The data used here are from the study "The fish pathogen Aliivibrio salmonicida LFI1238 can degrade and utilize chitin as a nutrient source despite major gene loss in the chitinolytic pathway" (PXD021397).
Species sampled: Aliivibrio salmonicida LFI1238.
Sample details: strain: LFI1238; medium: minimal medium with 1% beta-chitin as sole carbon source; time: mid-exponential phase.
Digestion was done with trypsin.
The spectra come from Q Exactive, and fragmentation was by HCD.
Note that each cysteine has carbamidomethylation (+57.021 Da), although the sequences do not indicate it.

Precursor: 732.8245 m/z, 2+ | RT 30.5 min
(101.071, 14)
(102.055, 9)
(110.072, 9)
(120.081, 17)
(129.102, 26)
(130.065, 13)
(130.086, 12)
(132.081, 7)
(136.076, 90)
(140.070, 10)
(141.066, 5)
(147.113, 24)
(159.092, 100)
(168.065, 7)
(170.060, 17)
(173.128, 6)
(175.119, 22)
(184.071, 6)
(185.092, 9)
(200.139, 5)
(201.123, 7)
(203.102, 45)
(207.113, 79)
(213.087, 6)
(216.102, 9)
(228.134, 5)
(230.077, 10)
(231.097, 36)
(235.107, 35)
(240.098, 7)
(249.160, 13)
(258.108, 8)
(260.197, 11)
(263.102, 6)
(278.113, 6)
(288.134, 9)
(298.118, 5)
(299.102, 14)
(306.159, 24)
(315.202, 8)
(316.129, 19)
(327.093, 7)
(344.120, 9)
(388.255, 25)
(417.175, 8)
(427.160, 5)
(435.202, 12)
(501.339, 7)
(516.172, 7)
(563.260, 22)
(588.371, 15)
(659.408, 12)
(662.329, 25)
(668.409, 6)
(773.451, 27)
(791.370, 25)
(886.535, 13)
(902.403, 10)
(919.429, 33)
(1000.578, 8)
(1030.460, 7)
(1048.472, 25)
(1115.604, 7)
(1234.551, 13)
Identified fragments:
y(1) +R 175.119
y(2) +M 306.159
y(3) +E 435.202
y(4) +Q 563.260
y(5) +V 662.329
y(6) +E 791.370
y(7) +Q 919.429
y(8) +E 1048.472
y(9) +W 1234.551
b(2) +TE 231.097
b(3) +W 417.175
b(2)-H2O 213.087
a(2) 203.102
imm(Q) 101.071
imm(E) 102.055
imm(W) 159.092
Rank 1: TEWEQEVQEMR [0.99]
Modifications: none | Molecular formula: C61H93N17O23S | Calculated mass: 1463.6351 Da | Error: -0.4 ppm | Share of listed intensity explained: 38% | Bonds covered: 9 of 10 | Protein's organism: Aliivibrio salmonicida | Observed mass: 1463.634 Da